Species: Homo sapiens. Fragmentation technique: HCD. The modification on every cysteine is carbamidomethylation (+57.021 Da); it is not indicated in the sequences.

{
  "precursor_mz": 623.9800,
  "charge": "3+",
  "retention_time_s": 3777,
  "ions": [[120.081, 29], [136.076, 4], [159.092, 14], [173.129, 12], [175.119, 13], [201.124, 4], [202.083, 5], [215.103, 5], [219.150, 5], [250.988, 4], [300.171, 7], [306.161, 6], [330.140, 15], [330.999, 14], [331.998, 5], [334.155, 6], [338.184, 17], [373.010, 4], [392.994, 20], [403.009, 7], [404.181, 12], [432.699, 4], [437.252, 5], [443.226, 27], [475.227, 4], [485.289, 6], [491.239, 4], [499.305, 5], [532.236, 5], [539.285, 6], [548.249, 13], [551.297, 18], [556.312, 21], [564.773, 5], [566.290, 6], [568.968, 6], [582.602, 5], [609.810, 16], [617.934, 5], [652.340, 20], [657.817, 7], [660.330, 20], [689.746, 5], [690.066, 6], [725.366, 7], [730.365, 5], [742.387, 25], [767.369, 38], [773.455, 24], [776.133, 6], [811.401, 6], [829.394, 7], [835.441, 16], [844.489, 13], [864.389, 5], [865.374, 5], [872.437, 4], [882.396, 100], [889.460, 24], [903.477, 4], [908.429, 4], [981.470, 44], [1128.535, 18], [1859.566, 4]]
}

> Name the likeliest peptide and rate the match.
SNQIIWFVDDTNVYR (almost certain, 99%)

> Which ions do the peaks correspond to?
| m/z | ion |
|---|---|
| 882.396 | y7 |
| 981.470 | y8 |
| 767.369 | y6 |
| 120.081 | immonium F |
| 443.226 | b4 |
| 742.387 | b6 |
| 889.460 | b7 |
| 556.312 | b5 |
| 652.340 | y5 |
| 551.297 | y4 |
| 1128.535 | y9 |
| 338.184 | y2 |
| 330.140 | b3 |
| 159.092 | immonium W |
| 175.119 | y1 |
| 548.249 | int WFVD |
| 657.817 | y10^2 |
| 725.366 | b6-NH3 |
| 300.171 | int IW |
| 334.155 | int WF |
| 539.285 | b5-NH3 |
| 306.161 | int WF-CO |
| 864.389 | y7-H2O |
| 564.773 | y9^2 |
| 865.374 | y7-NH3 |
| 215.103 | int VD |
| 202.083 | b2 |
| 437.252 | y3 |
| 872.437 | b7-NH3 |
| 432.699 | y7-H2O^2 |
| 491.239 | y8^2 |
| 136.076 | immonium Y |

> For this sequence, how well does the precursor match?
The m/z should be 623.9758 in theory, so the error is +6.7 ppm.

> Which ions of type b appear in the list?
b2, b3, b4, b5, b6 and b7.

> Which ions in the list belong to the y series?
y1, y2, y3, y4, y5, y6, y7, y8, y9 and y10.

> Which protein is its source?
Pre-mRNA-processing-splicing factor 8 (PRPF8, Q6P2Q9), residues 1773 to 1787.